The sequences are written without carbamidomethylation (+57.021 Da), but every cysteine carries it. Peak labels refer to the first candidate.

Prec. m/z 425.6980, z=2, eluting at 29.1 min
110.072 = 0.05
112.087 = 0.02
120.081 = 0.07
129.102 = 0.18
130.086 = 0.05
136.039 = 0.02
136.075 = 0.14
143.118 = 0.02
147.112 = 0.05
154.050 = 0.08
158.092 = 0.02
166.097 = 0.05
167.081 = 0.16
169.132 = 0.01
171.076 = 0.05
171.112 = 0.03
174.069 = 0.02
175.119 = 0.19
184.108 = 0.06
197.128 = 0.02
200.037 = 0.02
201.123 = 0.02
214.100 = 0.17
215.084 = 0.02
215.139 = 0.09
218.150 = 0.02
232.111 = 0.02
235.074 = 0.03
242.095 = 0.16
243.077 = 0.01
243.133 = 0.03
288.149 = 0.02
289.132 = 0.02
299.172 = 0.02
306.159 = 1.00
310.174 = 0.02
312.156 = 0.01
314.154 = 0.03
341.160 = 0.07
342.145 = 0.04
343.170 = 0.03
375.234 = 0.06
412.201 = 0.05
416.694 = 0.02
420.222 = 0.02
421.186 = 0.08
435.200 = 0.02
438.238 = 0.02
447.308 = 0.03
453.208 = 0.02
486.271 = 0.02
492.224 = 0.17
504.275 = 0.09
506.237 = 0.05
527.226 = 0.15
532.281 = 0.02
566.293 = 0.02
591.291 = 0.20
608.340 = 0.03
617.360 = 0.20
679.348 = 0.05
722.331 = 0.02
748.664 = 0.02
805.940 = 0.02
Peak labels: 175.119 [y1] | 306.159 [y2] | 421.186 [y3] | 492.224 [y4] | 591.291 [y5] | 722.331 [y6] | 158.092 [y1-NH3] | 288.149 [y2-H2O] | 289.132 [y2-NH3] | 242.095 [b2-H2O] | 243.077 [b2-NH3] | 341.160 [b3-H2O] | 342.145 [b3-NH3] | 412.201 [b4-H2O] | 527.226 [b5-H2O] | 232.111 [a2] | 416.694 [p-H2O++] | 143.118 [int. VA-CO] | 171.112 [int. VA] | 112.087 [imm(R-NH3)]
Assignment: QMVADMR
Confidence: confident
Other possibilities: none
Mods: none | Elemental formula: C33H59N11O11S2 | Mass error: -2.6 ppm | Matched intensity: 52% | Order not fixed by the main ion series: none

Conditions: Biological source: Homo sapiens. The proteins underwent trypsin digestion. Tandem mass spectra were obtained by HCD.